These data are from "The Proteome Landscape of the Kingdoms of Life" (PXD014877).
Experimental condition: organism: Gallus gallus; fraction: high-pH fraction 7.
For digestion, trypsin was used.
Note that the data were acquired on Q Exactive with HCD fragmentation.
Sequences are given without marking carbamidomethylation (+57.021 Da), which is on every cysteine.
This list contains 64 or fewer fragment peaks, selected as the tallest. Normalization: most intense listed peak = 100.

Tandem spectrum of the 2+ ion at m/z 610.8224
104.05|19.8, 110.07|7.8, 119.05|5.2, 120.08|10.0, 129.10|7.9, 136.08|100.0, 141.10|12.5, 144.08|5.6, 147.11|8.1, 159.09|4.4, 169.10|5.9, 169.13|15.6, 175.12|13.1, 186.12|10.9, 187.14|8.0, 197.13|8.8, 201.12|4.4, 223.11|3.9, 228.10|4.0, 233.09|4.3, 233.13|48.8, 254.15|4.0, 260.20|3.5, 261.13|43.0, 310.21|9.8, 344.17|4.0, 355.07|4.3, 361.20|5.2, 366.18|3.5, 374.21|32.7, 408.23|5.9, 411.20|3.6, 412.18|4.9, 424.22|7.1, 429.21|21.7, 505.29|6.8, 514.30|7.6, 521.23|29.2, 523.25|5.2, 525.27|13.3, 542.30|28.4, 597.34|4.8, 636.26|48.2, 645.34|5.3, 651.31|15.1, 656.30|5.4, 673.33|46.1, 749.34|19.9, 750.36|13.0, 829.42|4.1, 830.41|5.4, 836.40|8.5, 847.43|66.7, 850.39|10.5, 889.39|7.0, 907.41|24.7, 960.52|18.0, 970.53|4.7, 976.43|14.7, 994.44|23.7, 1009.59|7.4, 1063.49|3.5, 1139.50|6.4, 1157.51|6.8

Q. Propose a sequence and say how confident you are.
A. M[Oxidation]ILPVGADNFK
Estimated confidence: almost certain

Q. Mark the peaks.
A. 847.43 -> y_8 | 233.13 -> a_2 | 261.13 -> b_2 | 374.21 -> b_3 | 104.05 -> Imm-M | 960.52 -> y_9 | 651.31 -> y_6 | 120.08 -> Imm-F | 310.21 -> b_3-CH4SO | 197.13 -> b_2-CH4SO | 147.11 -> y_1 | 129.10 -> y_1-H2O | 424.22 -> y_8++ | 408.23 -> y_3 | 830.41 -> y_8-NH3 | 523.25 -> y_4 | 829.42 -> y_8-H2O | 254.15 -> int. PVG

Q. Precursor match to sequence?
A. Using the theoretical m/z of 610.8208, one obtains an error of +2.6 ppm.

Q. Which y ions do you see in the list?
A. y1, y3, y4, y6, y8 and y9.